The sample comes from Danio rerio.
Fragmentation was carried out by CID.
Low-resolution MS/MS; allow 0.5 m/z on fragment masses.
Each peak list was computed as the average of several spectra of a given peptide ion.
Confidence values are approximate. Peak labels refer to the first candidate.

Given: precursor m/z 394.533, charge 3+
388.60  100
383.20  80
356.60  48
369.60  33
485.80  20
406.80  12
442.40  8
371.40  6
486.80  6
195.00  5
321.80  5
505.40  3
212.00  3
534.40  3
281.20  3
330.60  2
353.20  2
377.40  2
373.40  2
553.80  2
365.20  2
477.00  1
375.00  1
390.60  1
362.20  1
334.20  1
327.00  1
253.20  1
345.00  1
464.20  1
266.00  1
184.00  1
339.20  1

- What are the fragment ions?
  505.40  y4+
321.80  y5++
371.40  y6++
406.80  y7++
442.40  y8++
485.80  y9++
534.40  y10++
356.60  y10+++
195.00  b2-NH3+
281.20  b3-H2O+
388.60  precursor-H2O+++

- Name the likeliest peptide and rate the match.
  - NPSAAVHC[Carbamidomethyl]VAR, probability 0.99